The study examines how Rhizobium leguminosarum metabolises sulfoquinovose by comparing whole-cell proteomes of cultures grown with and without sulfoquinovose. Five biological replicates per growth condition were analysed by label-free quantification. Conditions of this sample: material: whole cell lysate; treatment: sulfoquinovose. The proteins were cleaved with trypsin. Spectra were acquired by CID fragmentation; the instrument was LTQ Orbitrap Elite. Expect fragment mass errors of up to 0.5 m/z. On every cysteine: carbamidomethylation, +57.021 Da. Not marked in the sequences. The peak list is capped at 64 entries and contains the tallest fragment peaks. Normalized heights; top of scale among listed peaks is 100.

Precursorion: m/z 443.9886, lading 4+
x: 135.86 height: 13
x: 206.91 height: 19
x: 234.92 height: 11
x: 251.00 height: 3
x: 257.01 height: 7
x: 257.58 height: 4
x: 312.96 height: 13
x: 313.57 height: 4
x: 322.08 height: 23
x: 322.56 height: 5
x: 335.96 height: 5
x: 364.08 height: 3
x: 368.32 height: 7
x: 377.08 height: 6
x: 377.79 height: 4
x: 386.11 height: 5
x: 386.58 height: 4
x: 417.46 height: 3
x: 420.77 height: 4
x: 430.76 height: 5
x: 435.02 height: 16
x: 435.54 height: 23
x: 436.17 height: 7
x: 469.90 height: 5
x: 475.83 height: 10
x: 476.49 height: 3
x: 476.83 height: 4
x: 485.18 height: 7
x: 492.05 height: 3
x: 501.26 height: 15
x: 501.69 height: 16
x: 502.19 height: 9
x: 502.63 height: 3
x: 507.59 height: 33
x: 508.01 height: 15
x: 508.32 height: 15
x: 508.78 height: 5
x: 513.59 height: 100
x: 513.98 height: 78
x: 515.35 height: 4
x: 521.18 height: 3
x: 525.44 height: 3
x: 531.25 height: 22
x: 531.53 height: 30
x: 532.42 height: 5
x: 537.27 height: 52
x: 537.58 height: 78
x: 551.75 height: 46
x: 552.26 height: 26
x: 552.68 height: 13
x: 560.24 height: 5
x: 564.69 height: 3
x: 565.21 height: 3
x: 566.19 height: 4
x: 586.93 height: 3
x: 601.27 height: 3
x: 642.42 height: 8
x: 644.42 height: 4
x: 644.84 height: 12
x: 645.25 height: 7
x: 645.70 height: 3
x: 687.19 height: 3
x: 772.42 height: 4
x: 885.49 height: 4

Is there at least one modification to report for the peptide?
No, nothing to report.

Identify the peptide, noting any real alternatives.
YALHSVTMVEEIRPK [almost certain, 99%]

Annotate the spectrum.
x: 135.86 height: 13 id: ?
x: 206.91 height: 19 id: ?
x: 234.92 height: 11 id: ?
x: 251.00 height: 3 id: ?
x: 257.01 height: 7 id: ?
x: 257.58 height: 4 id: ?
x: 312.96 height: 13 id: ?
x: 313.57 height: 4 id: ?
x: 322.08 height: 23 id: y5^2
x: 322.56 height: 5 id: ?
x: 335.96 height: 5 id: ?
x: 364.08 height: 3 id: ?
x: 368.32 height: 7 id: ?
x: 377.08 height: 6 id: ?
x: 377.79 height: 4 id: ?
x: 386.11 height: 5 id: ?
x: 386.58 height: 4 id: ?
x: 417.46 height: 3 id: ?
x: 420.77 height: 4 id: ?
x: 430.76 height: 5 id: ?
x: 435.02 height: 16 id: ?
x: 435.54 height: 23 id: y7^2
x: 436.17 height: 7 id: ?
x: 469.90 height: 5 id: ?
x: 475.83 height: 10 id: ?
x: 476.49 height: 3 id: ?
x: 476.83 height: 4 id: ?
x: 485.18 height: 7 id: b4
x: 492.05 height: 3 id: ?
x: 501.26 height: 15 id: y8^2
x: 501.69 height: 16 id: ?
x: 502.19 height: 9 id: ?
x: 502.63 height: 3 id: ?
x: 507.59 height: 33 id: ?
x: 508.01 height: 15 id: ?
x: 508.32 height: 15 id: ?
x: 508.78 height: 5 id: ?
x: 513.59 height: 100 id: ?
x: 513.98 height: 78 id: y13^3
x: 515.35 height: 4 id: ?
x: 521.18 height: 3 id: ?
x: 525.44 height: 3 id: ?
x: 531.25 height: 22 id: ?
x: 531.53 height: 30 id: ?
x: 532.42 height: 5 id: ?
x: 537.27 height: 52 id: ?
x: 537.58 height: 78 id: y14^3
x: 551.75 height: 46 id: y9^2
x: 552.26 height: 26 id: ?
x: 552.68 height: 13 id: ?
x: 560.24 height: 5 id: ?
x: 564.69 height: 3 id: ?
x: 565.21 height: 3 id: ?
x: 566.19 height: 4 id: ?
x: 586.93 height: 3 id: ?
x: 601.27 height: 3 id: ?
x: 642.42 height: 8 id: y5
x: 644.42 height: 4 id: ?
x: 644.84 height: 12 id: y11^2
x: 645.25 height: 7 id: ?
x: 645.70 height: 3 id: ?
x: 687.19 height: 3 id: ?
x: 772.42 height: 4 id: b7
x: 885.49 height: 4 id: b8-H2O

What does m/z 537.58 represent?
m/z 537.58 is y14^3: the last 14 residues (ALHSVTMVEEIRPK), charge 3+.

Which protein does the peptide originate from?
Nucleotidyltransferase family protein (EHI47_31765, A0A444HM05, Rhizobium leguminosarum), residues 179 to 193 (other genes whose proteins hold it: 2).

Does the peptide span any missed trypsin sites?
It has none.